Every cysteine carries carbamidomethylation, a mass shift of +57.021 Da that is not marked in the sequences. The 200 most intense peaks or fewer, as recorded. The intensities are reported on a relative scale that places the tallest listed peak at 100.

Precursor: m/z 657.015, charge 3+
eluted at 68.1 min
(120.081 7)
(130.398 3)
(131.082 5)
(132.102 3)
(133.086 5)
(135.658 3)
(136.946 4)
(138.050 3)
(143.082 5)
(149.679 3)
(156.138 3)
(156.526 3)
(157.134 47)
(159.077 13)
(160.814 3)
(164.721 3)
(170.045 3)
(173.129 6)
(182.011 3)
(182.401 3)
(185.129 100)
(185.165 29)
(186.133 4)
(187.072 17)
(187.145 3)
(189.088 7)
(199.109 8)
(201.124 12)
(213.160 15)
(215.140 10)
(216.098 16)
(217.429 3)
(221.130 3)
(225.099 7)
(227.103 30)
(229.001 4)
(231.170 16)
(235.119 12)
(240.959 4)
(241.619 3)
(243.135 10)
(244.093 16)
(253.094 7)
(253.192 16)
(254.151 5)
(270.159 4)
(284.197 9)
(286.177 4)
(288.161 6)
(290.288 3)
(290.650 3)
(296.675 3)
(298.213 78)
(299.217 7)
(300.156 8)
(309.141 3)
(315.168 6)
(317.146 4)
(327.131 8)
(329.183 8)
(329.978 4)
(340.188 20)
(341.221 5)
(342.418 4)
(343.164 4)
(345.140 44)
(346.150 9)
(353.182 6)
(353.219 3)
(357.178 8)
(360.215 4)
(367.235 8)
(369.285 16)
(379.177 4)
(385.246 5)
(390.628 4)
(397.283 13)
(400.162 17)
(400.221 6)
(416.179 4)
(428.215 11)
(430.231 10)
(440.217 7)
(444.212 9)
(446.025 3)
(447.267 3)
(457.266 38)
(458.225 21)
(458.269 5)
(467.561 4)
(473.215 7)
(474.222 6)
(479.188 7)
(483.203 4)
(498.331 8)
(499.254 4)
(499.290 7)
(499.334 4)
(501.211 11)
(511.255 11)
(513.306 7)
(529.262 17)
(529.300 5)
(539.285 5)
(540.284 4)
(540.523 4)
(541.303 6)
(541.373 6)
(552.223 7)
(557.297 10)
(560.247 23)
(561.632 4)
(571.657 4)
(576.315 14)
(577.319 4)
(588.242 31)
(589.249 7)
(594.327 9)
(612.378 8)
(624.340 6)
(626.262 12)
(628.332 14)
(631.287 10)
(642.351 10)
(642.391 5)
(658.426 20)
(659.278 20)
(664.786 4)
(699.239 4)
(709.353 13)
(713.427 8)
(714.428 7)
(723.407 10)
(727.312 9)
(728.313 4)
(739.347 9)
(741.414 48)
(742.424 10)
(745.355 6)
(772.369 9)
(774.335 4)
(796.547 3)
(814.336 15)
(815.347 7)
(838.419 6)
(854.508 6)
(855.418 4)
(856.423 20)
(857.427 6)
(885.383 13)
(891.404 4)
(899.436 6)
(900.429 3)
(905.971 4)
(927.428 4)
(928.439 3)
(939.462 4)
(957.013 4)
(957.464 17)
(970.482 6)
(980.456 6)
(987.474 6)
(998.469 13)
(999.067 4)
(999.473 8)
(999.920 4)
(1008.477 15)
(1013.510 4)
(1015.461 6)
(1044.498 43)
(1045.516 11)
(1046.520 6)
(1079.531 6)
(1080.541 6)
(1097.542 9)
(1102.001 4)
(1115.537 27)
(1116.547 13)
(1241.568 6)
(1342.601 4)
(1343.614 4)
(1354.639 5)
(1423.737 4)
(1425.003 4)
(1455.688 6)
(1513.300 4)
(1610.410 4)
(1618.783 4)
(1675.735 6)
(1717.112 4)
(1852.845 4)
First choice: LALVTGGEIASTFDHPELV (prob. 99%)
Modified residues: none
Formula: C89H141N21O29
Monoisotopic mass: 1968.0204 Da
Cleavages seen: 15 of 18
Protein's organism: Homo sapiens
Residues the ladder does not order: L1-A2, L18-V19
Peak labels:
185.13	b2
298.21	b3
741.41	b8
157.13	a2
345.14	internal TGGE
1044.50	y9
457.27	y4
1115.54	y10
856.42	y7
340.19	internal PEL
957.46	y8
400.16	internal FDH
369.29	a4
244.09	internal GGE
231.17	y2
216.10	internal TGG
213.16	y2-H2O
576.32	y5-H2O
709.35	y6
1116.55	y10 isotope
397.28	b4
501.21	internal TFDH
742.42	b8 isotope
723.41	b8-H2O
594.33	y5
284.20	internal ALV
1097.54	y10-H2O
357.18	internal GGEI
498.33	b5
300.16	internal GEI
612.38	b7
299.22	b3 isotope
479.19	internal DHPE
120.08	imm F
315.17	internal VTGG
857.43	y7 isotope
854.51	b9
838.42	y7-H2O
458.27	y4 isotope
385.25	internal ALVT
360.22	y3
577.32	y5-H2O isotope
186.13	b2 isotope
499.33	b5 isotope
939.46	y8-H2O

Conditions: The biological material was derived from Homo sapiens. Conditions of this sample: clinical group: histologically normal; time: adult; material: monocytes; extract: basic reversed-phase peptide fractionation; method: basic reversed-phase fractionation, LTQ Orbitrap Elite; fraction: 23. Which fragmentation method? HCD.